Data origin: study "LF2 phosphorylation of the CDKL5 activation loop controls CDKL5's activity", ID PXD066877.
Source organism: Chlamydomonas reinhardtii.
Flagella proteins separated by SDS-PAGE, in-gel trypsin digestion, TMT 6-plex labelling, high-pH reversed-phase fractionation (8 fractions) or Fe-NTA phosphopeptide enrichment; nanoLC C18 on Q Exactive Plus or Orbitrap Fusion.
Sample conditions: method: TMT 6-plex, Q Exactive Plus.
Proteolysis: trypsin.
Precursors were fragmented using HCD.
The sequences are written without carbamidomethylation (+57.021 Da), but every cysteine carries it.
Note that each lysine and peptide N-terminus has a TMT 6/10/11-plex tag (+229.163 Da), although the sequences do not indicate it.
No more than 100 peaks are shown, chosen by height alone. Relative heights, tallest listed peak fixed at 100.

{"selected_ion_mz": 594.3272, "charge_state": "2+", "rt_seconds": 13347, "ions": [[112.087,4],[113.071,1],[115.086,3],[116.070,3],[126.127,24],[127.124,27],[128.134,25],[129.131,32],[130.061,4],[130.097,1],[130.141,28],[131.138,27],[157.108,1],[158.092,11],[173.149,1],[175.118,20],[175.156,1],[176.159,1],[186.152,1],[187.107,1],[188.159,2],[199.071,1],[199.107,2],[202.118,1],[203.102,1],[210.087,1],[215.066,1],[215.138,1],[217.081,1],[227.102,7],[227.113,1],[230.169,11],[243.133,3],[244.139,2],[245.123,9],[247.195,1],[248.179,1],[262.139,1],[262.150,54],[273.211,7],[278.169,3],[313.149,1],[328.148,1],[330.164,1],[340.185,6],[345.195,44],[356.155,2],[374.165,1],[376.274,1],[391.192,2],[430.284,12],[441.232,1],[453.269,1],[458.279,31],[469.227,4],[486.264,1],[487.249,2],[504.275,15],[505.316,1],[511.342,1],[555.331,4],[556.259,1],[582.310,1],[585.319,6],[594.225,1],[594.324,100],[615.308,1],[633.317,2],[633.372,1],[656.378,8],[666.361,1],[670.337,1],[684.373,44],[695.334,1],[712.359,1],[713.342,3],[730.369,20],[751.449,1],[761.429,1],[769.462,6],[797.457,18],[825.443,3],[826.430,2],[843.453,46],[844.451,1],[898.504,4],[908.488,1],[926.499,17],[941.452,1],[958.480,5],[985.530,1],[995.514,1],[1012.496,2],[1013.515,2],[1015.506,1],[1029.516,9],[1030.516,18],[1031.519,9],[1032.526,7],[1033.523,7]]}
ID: DLPELESR
Confidence in the match: 99%
Molecular formula: C48[13C]4H87N12[15N]O18
Monoisotopic mass: 1186.6397 Da
Matched intensity: 86%
Cleavages seen: 7 of 7
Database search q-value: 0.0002
Peak assignments:
ion	m/z
immonium R-NH3	112.087
reporter ion	126.127
reporter ion	127.124
reporter ion	128.134
reporter ion	129.131
reporter ion	130.141
reporter ion	131.138
y1-H2O	157.108
y1-NH3	158.092
y1	175.118
internal ES-H2O	199.071
internal PE-CO	199.107
internal EL-CO	215.138
internal ES	217.081
internal PE	227.102
intact tag	230.169
internal EL	243.133
y2-H2O	244.139
y2-NH3	245.123
y2	262.150
internal LES	330.164
internal LPE	340.185
b1	345.195
y3-NH3	374.165
y3	391.192
a2	430.284
internal LPEL	453.269
b2	458.279
internal PELE	469.227
y4-H2O	486.264
y4-NH3	487.249
y4	504.275
b3	555.331
internal PELES	556.259
precursor-H2O++	585.319
precursor++	594.324
y5-H2O	615.308
y5	633.317
a4	656.378
b4-H2O	666.361
b4	684.373
y6-H2O	712.359
y6-NH3	713.342
y6	730.369
a5	769.462
b5	797.457
y7-H2O	825.443
y7-NH3	826.430
y7	843.453
y7 iso1	844.451
a6	898.504
b6-H2O	908.488
b6	926.499
b7-H2O	995.514